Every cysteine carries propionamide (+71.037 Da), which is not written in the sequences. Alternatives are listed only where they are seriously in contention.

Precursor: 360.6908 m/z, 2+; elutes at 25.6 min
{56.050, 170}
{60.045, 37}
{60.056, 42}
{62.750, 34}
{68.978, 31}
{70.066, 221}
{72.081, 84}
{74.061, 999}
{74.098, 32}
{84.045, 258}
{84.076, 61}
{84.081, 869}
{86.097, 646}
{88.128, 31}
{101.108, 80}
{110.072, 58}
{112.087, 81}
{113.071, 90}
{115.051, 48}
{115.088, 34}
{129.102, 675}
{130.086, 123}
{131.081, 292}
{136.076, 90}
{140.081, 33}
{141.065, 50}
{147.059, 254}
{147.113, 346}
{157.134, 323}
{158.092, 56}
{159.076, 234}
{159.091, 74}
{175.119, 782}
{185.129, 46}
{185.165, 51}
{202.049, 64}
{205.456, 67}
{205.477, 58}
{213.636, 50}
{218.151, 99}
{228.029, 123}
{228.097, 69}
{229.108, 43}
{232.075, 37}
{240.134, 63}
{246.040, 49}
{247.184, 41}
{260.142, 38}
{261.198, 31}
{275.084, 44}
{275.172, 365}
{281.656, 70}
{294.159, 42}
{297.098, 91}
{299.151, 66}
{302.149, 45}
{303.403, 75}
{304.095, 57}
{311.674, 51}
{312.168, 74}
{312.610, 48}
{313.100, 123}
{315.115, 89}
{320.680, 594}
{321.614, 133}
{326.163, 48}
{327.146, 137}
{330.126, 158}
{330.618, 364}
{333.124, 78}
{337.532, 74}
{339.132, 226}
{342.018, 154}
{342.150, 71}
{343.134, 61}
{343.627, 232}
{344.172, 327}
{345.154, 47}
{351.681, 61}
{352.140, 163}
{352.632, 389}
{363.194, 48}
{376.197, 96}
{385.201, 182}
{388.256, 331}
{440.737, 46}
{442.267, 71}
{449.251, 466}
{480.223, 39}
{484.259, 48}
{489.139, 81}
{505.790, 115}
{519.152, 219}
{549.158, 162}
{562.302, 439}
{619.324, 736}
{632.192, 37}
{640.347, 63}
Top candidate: TGCIGAK
ID confidence: very high
Formula: C29H53N9O10S; Theoretical neutral mass: 719.3636 Da; Matched intensity: 41%; Backbone bonds with an ion: 6 of 6; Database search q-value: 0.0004; Protein: Large ribosomal subunit protein uL5 (RPL11, P62913); Order not shown by the fragments: none
Peak identities:
a1: 74.06
Imm-K-NH3: 84.08
Imm-L/I: 86.10
Imm-K: 101.11
y1-H2O: 129.10
y1-NH3: 130.09
a2: 131.08
b2-H2O: 141.07
y1: 147.11
b2: 159.08
y2: 218.15
y3: 275.17
y5^2: 281.66
b3-H2O: 315.12
b3: 333.12
parent-H2O^2: 351.68
y4: 388.26
y5: 562.30
y6: 619.32

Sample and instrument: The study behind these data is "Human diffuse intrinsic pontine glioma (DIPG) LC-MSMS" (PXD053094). organism=Homo sapiens. Recorded for this sample: material: anti-Flag immunoprecipitate from whole-cell lysate; extract: Flag affinity pull-down, SDS-PAGE gel bands. Proteins were digested with trypsin. Spectra from Q Exactive HF, fragmentation method HCD.